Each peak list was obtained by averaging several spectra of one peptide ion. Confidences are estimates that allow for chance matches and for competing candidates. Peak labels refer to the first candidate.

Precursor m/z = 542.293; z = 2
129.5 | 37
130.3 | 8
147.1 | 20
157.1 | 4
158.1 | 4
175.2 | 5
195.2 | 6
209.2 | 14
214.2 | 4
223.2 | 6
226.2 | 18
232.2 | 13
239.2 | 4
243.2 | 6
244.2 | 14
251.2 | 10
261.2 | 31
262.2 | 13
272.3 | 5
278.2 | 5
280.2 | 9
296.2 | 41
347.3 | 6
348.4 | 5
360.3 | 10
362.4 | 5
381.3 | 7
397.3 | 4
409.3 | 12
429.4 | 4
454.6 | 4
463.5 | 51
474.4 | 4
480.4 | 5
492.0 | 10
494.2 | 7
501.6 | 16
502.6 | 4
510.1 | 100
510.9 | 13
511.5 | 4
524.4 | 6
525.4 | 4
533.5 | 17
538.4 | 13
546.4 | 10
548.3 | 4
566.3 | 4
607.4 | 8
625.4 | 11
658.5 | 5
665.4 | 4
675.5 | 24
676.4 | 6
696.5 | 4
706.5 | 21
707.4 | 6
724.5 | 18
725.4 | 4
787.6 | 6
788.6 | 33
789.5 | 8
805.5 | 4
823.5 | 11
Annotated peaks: y(1) +K (147.1), y(2) +N (261.2), y(3) +V (360.3), y(5) +SV (546.4), y(6) +E (675.5), y(7) +L (788.6), y(8)++ +H (463.5), y(9)++ +G (492.0), b(3) +TGH (296.2), b(4) +L (409.3), b(5) +E (538.4), b(6) +S (625.4), b(7) +V (724.5), b(8) +V (823.5), y(2)-H2O (243.2), y(2)-NH3 (244.2), y(6)-NH3 (658.5), b(3)-H2O (278.2), b(6)-H2O (607.4), b(7)-H2O (706.5), b(8)-H2O (805.5), a(4) (381.3), parent-H2O++ (533.5), y(6) M+1 (676.4), b(7)-H2O M+1 (707.4), b(7) M+1 (725.4), y(7) M+1 (789.5)
Potential peptides:
1) TGHLESVVNK (firm, 99%)
Mods: none; Molecular formula: C46H78N14O16; Calculated monoisotopic mass: 1082.5720 Da; Bond coverage: 9 of 9; Stretches of unproven order: none

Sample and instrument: Biological source: Zea mays. Dissociation method: HCD. Fragment masses are of low resolution, good to about 0.5 m/z.